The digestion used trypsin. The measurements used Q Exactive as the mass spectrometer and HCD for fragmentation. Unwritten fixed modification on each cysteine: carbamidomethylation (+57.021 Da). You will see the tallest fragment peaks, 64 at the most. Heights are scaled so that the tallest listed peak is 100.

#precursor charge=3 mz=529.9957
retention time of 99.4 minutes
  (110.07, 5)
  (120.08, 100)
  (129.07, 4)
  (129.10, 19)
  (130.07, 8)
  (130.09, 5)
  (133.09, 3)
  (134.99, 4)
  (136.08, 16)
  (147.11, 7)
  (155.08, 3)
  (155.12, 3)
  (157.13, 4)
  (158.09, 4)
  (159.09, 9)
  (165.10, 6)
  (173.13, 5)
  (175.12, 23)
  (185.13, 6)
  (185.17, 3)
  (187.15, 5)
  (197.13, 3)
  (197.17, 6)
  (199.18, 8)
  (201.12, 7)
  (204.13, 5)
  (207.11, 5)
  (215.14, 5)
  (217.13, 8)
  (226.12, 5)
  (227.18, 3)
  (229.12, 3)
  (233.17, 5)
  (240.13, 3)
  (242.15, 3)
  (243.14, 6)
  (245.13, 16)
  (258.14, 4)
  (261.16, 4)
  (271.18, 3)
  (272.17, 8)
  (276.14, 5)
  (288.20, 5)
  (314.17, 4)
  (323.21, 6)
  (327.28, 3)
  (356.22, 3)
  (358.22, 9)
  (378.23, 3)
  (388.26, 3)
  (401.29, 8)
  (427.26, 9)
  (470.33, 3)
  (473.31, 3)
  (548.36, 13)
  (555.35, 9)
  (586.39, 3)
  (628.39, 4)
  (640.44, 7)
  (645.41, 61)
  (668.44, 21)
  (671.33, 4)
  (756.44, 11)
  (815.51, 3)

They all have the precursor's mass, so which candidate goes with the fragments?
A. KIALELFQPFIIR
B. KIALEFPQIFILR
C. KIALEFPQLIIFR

Choose A, KIALELFQPFIIR. Matched b and y fragment ions: 9 for A, 5 for B and 3 for C.

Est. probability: 0.99
Peak assignments:
ion	m/z
imm. F	120.08
internal IA-28	157.13
y1-17	158.09
y1	175.12
internal IA	185.13
internal II-28	199.18
internal LE-28	215.14
internal PF-28	217.13
internal QP	226.12
internal II	227.18
internal LF-28	233.17
internal LE	243.14
internal PF	245.13
internal LF	261.16
y2-17	271.18
internal FQ	276.14
y2	288.20
internal ALE	314.17
y5^2	323.21
internal LEL	356.22
internal PFI	358.22
y3	401.29
internal IALE	427.26
y4	548.36
b5	555.35
y5-17	628.39
a6	640.44
y5	645.41
b6	668.44
y6-17	756.44
b7	815.51